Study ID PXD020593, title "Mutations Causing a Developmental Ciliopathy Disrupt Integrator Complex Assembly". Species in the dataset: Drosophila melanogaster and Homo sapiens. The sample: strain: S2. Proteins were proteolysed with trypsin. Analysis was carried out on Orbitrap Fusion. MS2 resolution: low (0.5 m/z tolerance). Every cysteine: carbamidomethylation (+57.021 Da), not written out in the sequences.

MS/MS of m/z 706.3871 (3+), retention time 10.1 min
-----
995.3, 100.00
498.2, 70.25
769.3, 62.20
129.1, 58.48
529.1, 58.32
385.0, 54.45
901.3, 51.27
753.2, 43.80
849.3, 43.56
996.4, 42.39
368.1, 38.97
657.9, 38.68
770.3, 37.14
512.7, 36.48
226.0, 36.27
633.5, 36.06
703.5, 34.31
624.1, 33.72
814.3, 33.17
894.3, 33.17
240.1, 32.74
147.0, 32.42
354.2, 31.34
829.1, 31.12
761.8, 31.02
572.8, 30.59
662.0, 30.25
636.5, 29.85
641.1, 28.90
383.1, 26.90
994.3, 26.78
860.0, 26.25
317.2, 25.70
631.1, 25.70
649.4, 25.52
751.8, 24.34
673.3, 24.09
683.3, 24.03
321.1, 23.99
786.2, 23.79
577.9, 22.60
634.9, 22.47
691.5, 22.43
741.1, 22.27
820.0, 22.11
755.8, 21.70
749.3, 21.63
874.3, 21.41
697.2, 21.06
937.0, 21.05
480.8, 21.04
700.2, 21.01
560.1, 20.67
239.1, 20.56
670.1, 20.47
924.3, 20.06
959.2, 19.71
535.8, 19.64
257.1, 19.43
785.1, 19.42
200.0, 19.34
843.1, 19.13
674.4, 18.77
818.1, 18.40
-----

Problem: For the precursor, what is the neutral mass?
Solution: Computed: 2116.139 Da. Method: (m/z − 1.00728) × 3.

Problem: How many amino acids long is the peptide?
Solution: The peptide has 18 residues.

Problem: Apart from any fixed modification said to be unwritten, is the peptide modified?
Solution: No, none.

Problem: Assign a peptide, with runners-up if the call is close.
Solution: KQQQQQPQQPIQKPDVAK, probability 99%

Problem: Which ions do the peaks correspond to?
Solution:
147.0	y1
317.2	y3
529.1	y5
498.2	y9++
535.8	y14+++
257.1	b2
641.1	b5
321.1	b5++
769.3	b6
994.3	b8
901.3	b15++
200.0	y2-H2O
129.1	b2++ or y1-H2O
385.0	b3 or b6++
995.3	y9 or y17++
770.3	b6 isotope